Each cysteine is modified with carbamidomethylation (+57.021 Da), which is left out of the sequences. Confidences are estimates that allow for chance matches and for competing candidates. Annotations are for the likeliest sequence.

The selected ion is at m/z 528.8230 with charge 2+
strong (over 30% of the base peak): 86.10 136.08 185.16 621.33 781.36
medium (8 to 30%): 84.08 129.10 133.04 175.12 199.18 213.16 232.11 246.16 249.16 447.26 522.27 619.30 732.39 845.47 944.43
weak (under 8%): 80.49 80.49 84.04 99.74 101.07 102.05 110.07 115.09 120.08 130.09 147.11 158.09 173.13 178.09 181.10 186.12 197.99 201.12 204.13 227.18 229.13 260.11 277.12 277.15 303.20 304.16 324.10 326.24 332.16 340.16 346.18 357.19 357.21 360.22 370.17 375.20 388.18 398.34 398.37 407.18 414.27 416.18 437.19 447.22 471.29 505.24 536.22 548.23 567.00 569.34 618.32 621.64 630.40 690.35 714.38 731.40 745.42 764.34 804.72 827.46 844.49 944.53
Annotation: 84.08 imm K-NH3; 86.10 imm L/I; 129.10 y1-H2O; 130.09 y1-NH3; 147.11 y1; 185.16 a2; 186.12 y2-H2O; 204.13 y2; 213.16 b2; 303.20 y3; 326.24 b3; 360.22 y4; 447.26 y5; 618.32 y7; 714.38 y8-NH3; 731.40 y8; 827.46 y9-NH3; 844.49 y9
Match: VLLLGNSGVGK [99%]
Mods: none | Elemental formula: C47H85N13O14 | Explained intensity: 32% | Cleavages seen: 8 of 10 | From protein: Putative rabb and C (A0A3Q0KGU5) | Position in protein: 84-94 | Taxon: Schistosoma mansoni | Observed mass: 1055.631 Da

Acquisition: The sample derives from Schistosoma mansoni. Experimental condition: material: esophageal fragment of adult worm; time: adult, 45 days after mouse infection. enzyme=trypsin. The mass spectrometer was Q Exactive HF.